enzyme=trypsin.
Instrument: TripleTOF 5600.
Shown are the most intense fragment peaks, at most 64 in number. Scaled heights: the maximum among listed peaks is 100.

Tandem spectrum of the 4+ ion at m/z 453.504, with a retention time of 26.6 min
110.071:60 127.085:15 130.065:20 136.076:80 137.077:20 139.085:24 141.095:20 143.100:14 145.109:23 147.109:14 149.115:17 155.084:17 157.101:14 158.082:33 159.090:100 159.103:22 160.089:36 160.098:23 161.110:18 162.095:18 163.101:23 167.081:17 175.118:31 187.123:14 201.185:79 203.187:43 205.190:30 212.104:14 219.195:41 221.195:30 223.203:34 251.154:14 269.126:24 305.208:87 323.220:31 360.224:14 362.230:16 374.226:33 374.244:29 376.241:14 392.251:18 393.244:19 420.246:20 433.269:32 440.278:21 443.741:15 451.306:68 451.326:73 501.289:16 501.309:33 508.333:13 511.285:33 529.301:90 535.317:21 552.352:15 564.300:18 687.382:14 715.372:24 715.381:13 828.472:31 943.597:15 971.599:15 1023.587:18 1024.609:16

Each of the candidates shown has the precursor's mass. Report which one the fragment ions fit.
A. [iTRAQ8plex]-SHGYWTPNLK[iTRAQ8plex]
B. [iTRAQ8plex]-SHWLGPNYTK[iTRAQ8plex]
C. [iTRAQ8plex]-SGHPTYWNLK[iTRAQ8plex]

Choice B ([iTRAQ8plex]-SHWLGPNYTK[iTRAQ8plex]). Matched b and y ion counts: 3 for A, 5 for B and 2 for C.

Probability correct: 0.95
Identified fragments:
| m/z | ion |
|---|---|
| 159.09 | immonium W |
| 529.30 | b2+ |
| 136.08 | immonium Y |
| 451.33 | y1+ |
| 110.07 | immonium H |
| 501.31 | a2+ |
| 511.29 | b2-H2O+ |
| 828.47 | b4+ |
| 269.13 | GPN internal |
| 392.25 | b1+ |
| 687.38 | a3+ |
| 715.38 | b3+ |